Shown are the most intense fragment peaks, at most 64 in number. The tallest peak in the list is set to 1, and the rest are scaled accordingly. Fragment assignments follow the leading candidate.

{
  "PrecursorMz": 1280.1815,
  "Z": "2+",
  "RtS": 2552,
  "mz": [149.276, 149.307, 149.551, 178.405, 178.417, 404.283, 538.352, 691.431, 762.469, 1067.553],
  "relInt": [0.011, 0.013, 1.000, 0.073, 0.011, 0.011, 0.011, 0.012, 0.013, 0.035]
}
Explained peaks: y(2) = 538.35, y(7) = 1067.55, b(1) = 404.28, b(4) = 691.43, b(5) = 762.47
Proposed sequence: (tmtpro)-VSLSAPM(ox)TTNGLPESTDSK(tmtpro), high
Modifications: a TMTpro tag on the N-terminus, oxidation on M7 and a TMTpro tag on K19
Calculated monoisotopic mass: 2558.3395 Da
Precursor mass error: +3.5 ppm
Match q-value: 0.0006
Protein match: Serine/threonine-protein phosphatase 4 regulatory subunit 2 (PPP4R2, Q9NY27)
Location: 182-200
Observed mass: 2558.348 Da

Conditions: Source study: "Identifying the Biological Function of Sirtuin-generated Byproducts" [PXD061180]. The analysed material came from Homo sapiens. Experimental condition: strain: HCT116; material: cell lysate; extract: soluble fraction after 48-58 °C heat gradient; multiplexed treatments: water control, O-acetyl-ADP-ribose, ADP-ribose, nicotinamide, NAD, AMP (1 mM each). Enzyme used for proteolysis: trypsin. Instrument = Orbitrap Fusion Lumos; fragmentation = HCD.